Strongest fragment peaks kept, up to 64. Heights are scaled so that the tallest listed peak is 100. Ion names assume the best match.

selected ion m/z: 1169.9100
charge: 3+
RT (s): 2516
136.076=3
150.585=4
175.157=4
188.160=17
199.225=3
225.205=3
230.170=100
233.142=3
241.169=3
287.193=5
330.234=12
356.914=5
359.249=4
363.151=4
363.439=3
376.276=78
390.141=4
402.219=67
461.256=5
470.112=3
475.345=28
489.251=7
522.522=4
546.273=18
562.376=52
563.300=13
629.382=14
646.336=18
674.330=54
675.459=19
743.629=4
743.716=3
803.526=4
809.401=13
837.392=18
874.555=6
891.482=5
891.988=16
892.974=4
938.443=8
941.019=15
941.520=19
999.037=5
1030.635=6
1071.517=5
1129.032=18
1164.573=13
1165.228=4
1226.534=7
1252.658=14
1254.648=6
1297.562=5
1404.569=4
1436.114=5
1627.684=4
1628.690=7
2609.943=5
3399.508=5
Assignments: imm(Y) (136.076) | tag ion (230.170) | b1+ (287.193) | y1-NH3+ (359.249) | y1+ (376.276) | b2+ (402.219) | a3+ (461.256) | y2+ (475.345) | b3+ (489.251) | b4+ (546.273) | y3+ (562.376) | internal-DVGK(tmt) (629.382) | a5+ (646.336) | b5+ (674.330) | y4+ (675.459) | y5+ (803.526) | a6+ (809.401) | b6+ (837.392) | y6+ (874.555) | y12++ (891.482) | b7+ (938.443) | y13++ (941.019) | y13++ 13C (941.520) | b9+ (1226.534) | y9+ (1252.658) | b10+ (1297.562) | b13+ (1627.684) | b13+ 13C (1628.690)
Assignment: (tmt)-GDSGQYTC(cam)QATNDVGK(tmt)DMC(cam)SAQLSVK(tmt) 99%
Mods: a TMT 6/10/11-plex tag on the N-terminus, carbamidomethylation on C8, a TMT 6/10/11-plex tag on K16, carbamidomethylation on C19 and a TMT 6/10/11-plex tag on K26 | Elemental formula: C136[13C]12H242N37[15N]3O51S3 | Theoretical neutral mass: 3506.7048 Da | Matched intensity: 76% | Bond coverage: 18 of 25 | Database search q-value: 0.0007 | Protein's organism: Mus musculus | Residues the ladder does not order: C8-Q9, T11-D13, G15-D17, M18-S20

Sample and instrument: The sample comes from Mus musculus. Experimental condition: strain: C57BL/6 background; material: tibialis anterior muscle; health: mixed: healthy and Duchenne muscular dystrophy models; time: 80 weeks of age; multiplexed genotypes: wild type, mdx, mdx52 (3 mice each); fraction: IEF fraction 35. Proteolytic enzyme: trypsin. The mass spectrometer used was Q Exactive, with HCD as the fragmentation method.